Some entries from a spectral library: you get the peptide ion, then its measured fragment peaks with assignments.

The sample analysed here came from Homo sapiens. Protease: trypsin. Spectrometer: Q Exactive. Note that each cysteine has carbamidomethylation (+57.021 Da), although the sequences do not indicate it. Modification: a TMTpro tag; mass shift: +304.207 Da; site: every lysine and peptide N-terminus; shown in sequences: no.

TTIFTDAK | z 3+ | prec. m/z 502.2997
346.138	7	?
406.260	7	b1
451.318	62	y1
459.368	5	?
489.301	15	b2-H2O
507.306	46	b2
522.356	51	y2
592.403	9	a3
602.384	16	b3-H2O
620.391	100	b3
637.382	32	y3
738.430	18	y4
767.460	33	b4
Confidence: near certain

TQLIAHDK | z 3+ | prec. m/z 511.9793
305.214	8	intact tag
406.260	8	b1
451.318	44	y1
459.369	4	?
516.310	4	b2-H2O
534.319	58	b2
566.339	64	?
619.410	11	a3
647.403	100	b3
703.404	49	y3
760.487	46	b4
774.442	31	y4
831.524	61	b5
Confidence: near certain

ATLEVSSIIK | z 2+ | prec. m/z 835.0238
305.213	19	intact tag
376.251	25	b1
451.319	54	y1
459.367	16	?
477.298	17	b2
496.865	12	?
564.398	29	y2
590.384	22	b3
613.386	14	?
614.138	12	?
614.391	26	?
614.641	16	?
621.693	13	?
625.290	13	?
719.424	26	b4
756.510	17	?
758.224	17	?
759.608	16	?
764.510	15	?
809.109	18	?
818.492	52	b5
851.549	40	y5
893.815	20	?
950.620	33	y6
959.668	100	?
1255.009	57	?
1255.750	44	?
1324.651	43	?
Confidence: near certain

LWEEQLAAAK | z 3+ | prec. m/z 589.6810
301.162	10	?
305.213	7	intact tag
418.297	30	b1
435.202	6	?
451.318	61	y1
491.292	5	?
522.355	66	y2
548.283	7	?
593.393	77	y3
604.377	36	b2
663.312	11	?
664.429	45	y4
710.730	6	?
733.419	77	b3
777.514	10	y5
862.460	43	b4
990.519	100	b5
Confidence: near certain

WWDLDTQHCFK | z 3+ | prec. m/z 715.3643
305.213	14	intact tag
323.225	15	?
389.070	9	?
424.000	9	?
451.322	63	y1
463.297	12	a1
491.292	15	b1
504.326	8	?
508.119	9	?
548.372	13	?
598.387	35	y2
758.416	100	y3
792.399	34	b3
895.477	37	y4
905.486	23	b4
1020.509	98	b5
1249.608	61	b7
Confidence: near certain